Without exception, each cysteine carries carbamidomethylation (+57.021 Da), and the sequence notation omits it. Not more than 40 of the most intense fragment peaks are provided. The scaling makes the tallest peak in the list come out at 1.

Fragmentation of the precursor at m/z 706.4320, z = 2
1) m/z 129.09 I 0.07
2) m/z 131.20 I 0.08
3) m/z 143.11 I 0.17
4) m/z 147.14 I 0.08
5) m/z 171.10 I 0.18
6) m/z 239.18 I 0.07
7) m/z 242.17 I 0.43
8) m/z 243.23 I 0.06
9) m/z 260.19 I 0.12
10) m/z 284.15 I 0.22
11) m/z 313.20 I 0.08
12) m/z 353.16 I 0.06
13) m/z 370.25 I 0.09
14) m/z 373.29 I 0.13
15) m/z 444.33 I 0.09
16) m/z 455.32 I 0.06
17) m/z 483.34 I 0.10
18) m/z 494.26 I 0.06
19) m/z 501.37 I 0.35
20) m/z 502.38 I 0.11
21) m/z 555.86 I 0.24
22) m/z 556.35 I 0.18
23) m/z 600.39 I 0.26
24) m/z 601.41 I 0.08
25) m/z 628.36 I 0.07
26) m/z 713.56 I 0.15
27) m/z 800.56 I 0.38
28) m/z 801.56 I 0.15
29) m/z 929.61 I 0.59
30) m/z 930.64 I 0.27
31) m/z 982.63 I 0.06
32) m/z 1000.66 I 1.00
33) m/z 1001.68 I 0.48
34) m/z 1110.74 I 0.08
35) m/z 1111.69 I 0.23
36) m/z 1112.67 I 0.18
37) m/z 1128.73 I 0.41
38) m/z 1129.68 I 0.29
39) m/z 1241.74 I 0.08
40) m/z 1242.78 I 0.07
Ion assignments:
- 129.09: y1-H2O
- 143.11: a2
- 147.14: y1
- 171.10: b2
- 242.17: y2-H2O
- 260.19: y2
- 284.15: b3
- 373.29: y3
- 444.33: y4
- 455.32: a5
- 483.34: b5
- 501.37: y5
- 502.38: y5 isotope
- 555.86: y11-H2O 2+
- 600.39: y6
- 601.41: y6 isotope
- 713.56: y7
- 800.56: y8
- 801.56: y8 isotope
- 929.61: y9
- 930.64: y9 isotope
- 982.63: y10-H2O
- 1000.66: y10
- 1001.68: y10 isotope
- 1110.74: y11-H2O
- 1111.69: y11-NH3
- 1112.67: y11-NH3 isotope
- 1128.73: y11
- 1129.68: y11 isotope
- 1241.74: y12
- 1242.78: y12 isotope
Top hit: GIIQAESLVGAILK
ID confidence: confident
Explained intensity: 91%
Backbone bonds with an ion: 12 of 13
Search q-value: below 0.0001
Protein's organism: Nitrosopumilus maritimus
Stretches of unproven order: G1-I2

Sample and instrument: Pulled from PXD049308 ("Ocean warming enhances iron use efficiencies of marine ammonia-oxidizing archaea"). Organism(s): Nitrosopumilus maritimus SCM1. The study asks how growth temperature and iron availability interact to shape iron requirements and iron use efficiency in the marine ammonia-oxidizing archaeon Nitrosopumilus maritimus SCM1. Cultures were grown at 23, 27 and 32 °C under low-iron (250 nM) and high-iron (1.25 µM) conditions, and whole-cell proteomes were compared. Sample details: strain: SCM1; material: whole cells; medium: trace metal clean medium with 1 mM ammonia. Digestion: trypsin. Measurements were performed with Orbitrap Fusion as the instrument. Fragment tolerance: 0.5 m/z.